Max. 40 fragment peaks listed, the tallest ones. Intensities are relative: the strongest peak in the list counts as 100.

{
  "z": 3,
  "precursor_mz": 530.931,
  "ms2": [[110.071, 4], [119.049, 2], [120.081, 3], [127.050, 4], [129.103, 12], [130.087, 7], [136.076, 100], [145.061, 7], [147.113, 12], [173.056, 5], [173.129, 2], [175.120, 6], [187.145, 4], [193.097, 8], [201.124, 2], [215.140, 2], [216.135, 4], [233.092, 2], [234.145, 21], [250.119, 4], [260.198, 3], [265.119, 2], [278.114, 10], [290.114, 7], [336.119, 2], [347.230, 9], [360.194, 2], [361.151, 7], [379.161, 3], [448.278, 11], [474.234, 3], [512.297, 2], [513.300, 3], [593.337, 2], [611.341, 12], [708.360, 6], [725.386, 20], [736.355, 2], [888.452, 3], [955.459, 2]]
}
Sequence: no reliable match

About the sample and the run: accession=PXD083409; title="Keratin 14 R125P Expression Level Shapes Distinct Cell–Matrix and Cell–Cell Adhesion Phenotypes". Material from Homo sapiens was analysed. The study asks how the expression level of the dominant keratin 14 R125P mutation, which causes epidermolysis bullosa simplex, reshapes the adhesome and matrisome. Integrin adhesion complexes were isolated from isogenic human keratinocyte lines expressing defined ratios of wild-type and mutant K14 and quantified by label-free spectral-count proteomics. Sample conditions: material: integrin adhesion complexes from keratinocytes; time: 72 h culture; extract: DTBP-crosslinked integrin adhesion complex isolation, in-gel trypsin digestion. The proteins were cleaved with trypsin. Acquisition was done on Q Exactive HF.